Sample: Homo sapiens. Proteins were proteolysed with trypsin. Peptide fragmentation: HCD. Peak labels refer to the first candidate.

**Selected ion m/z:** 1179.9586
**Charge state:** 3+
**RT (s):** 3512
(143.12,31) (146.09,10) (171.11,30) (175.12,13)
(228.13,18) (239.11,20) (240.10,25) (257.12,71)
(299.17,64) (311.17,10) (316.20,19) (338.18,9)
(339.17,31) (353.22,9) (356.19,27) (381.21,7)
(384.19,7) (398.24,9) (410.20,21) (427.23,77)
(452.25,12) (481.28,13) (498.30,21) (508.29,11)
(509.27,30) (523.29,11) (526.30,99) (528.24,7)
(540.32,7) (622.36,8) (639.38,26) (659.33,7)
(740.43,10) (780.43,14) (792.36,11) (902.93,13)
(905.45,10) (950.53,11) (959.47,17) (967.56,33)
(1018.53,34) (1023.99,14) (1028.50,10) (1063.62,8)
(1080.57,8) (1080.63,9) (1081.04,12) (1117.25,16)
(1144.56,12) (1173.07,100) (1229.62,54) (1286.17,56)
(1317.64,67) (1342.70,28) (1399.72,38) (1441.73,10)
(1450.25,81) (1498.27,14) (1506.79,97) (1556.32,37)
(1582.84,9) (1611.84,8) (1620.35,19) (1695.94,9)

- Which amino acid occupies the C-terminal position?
  R, that is, arginine.

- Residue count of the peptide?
  Length: 31 residues.

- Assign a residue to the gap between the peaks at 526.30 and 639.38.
  The match is leucine or isoleucine (L/I): gap 113.08, residue mass 113.08.

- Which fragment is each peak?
  - y(1), 175.12
- y(6), 792.36
- y(7), 905.45
- y(8), 1018.53
- y(11), 1317.64
- y(11)^2, 659.33
- y(15)^2, 902.93
- y(16)^2, 959.47
- y(17)^2, 1023.99
- y(19)^2, 1144.56
- y(20)^2, 1173.07
- y(21)^2, 1229.62
- y(22)^2, 1286.17
- y(23)^2, 1342.70
- y(24)^2, 1399.72
- y(25)^2, 1450.25
- y(26)^2, 1506.79
- y(27)^2, 1556.32
- y(28)^2, 1620.35
- y(28)^3, 1080.57
- b(2), 171.11
- b(3), 299.17
- b(4), 427.23
- b(5), 526.30
- b(6), 639.38
- b(7), 740.43
- b(9), 967.56
- y(25)-NH3^2, 1441.73
- y(26)-NH3^2, 1498.27
- y(28)-NH3^2, 1611.84
- b(4)-NH3, 410.20
- b(5)-H2O, 508.29
- b(5)-NH3, 509.27
- b(6)-NH3, 622.36
- b(9)-NH3, 950.53
- b(10)-NH3, 1063.62
- a(2), 143.12
- a(5), 498.30
- int(VQ), 228.13
- int(QQ), 257.12
- int(VQQ), 356.19

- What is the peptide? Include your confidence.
  AVQQVITNLLIGQIELRSEDSPDILTYSHER
Confidence in the match: confident
Other candidates: none in contention